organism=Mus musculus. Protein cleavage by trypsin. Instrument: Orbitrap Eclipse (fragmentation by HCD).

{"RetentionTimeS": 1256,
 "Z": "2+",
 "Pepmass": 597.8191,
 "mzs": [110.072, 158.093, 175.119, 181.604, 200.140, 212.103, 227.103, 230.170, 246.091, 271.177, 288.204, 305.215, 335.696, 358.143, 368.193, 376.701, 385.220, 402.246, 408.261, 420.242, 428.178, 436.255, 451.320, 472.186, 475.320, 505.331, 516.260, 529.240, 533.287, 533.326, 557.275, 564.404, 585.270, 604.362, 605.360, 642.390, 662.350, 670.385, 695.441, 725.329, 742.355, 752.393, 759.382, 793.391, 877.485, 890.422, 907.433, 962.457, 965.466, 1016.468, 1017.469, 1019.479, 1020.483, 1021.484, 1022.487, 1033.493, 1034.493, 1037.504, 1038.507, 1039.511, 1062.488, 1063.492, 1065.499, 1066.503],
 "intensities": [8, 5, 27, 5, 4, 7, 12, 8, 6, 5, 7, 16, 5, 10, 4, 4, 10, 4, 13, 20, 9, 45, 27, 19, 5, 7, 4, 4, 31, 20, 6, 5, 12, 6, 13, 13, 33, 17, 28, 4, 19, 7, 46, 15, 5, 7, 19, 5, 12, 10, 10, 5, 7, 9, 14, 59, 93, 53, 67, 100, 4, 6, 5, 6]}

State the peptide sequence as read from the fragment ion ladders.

Neutral precursor mass: 1193.624 Da, from m/z 597.8191 at charge 2+.

The y series is read from the C-terminus and starts from water plus a proton (19.018):
y1 175.119: +156.101 = R
y2 288.204: +113.085 = L/I
y3 402.246: +114.042 = N
y4 533.287: +131.041 = M
y6 759.382: +226.095 = a gap, perhaps E + P
From: last y ion; to: whole peptide (MH+); difference: 435.25 = M with the terminal +304.21

b ladder, read from the N-terminal end, beginning with a proton (1.007):
b1 436.255: +435.248 = M with the terminal +304.21
b3 662.350: +226.095 = a gap, perhaps E + P
b4 793.391: +131.041 = M
b5 907.433: +114.042 = N
Subtract the last b ion from the whole peptide (MH+, less water): 269.19 = a gap, perhaps L/I + R

The steps fix [TMTpro]-M<gap 226.095>MNLR, where a mass stands for residues that they leave open. L is written for L/I.

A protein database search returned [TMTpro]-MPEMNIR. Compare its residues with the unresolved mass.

PE accounts for the 226.095 gap (calc. 226.095).
Whole peptide: calculated 1193.622 Da, measured 1193.624.

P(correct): 0.95
Explained peaks: 158.093 y(1)-NH3+; 175.119 y(1)+; 271.177 y(2)-NH3+; 288.204 y(2)+; 305.215 cleaved tag; 358.143 internal PEM; 385.220 y(3)-NH3+; 402.246 y(3)+; 408.261 a(1)+; 436.255 b(1)+; 472.186 internal PEMN; 516.260 y(4)-NH3+; 533.287 y(4)+; 585.270 internal PEMNI; 662.350 b(3)+; 742.355 y(6)-NH3+; 759.382 y(6)+; 793.391 b(4)+; 907.433 b(5)+